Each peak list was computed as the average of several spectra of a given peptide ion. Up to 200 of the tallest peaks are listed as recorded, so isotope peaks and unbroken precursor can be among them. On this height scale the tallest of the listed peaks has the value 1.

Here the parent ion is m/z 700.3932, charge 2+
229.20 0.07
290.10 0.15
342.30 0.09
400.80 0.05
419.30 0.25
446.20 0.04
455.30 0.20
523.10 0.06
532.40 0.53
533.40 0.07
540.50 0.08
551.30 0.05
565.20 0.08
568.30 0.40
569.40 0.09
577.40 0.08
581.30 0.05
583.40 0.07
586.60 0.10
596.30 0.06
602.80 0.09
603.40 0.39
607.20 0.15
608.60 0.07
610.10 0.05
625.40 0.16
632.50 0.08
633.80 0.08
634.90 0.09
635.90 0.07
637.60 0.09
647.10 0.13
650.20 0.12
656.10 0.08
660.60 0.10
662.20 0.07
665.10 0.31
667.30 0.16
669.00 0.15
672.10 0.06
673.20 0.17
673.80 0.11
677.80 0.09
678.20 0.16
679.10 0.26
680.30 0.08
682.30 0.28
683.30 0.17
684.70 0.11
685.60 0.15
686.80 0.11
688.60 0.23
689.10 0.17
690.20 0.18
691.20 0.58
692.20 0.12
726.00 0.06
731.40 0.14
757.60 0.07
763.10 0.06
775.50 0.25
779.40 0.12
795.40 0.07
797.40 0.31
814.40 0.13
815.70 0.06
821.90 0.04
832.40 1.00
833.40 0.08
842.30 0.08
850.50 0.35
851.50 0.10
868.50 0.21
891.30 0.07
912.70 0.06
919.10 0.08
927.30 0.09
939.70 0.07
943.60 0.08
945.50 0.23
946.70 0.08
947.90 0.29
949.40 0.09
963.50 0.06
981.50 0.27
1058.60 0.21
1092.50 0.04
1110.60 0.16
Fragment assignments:
290.10 → y2
419.30 → y3
532.40 → y4
603.40 → y5
775.50 → y7
832.40 → y8
945.50 → y9
1058.60 → y10
586.60 → y11++
229.20 → b2
342.30 → b3
455.30 → b4
568.30 → b5
625.40 → b6
797.40 → b8
868.50 → b9
981.50 → b10
1110.60 → b11
814.40 → y8-H2O
779.40 → b8-H2O
850.50 → b9-H2O
963.50 → b10-H2O
1092.50 → b11-H2O
540.50 → a5
691.20 → precursor-H2O++
533.40 → y4 isotope
569.40 → b5 isotope
833.40 → y8 isotope
851.50 → b9-H2O isotope
Candidate sequences:
1) DLILLGATAIEDR 0.99
Elemental formula: C61H106N16O21; Monoisotopic mass: 1398.7718 Da; Order taken from the database: D1-L2, A7-T8, D12-R13

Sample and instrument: Sample from Schizosaccharomyces pombe. Precursor fragmentation: CID. Fragment tolerance: 0.5 m/z.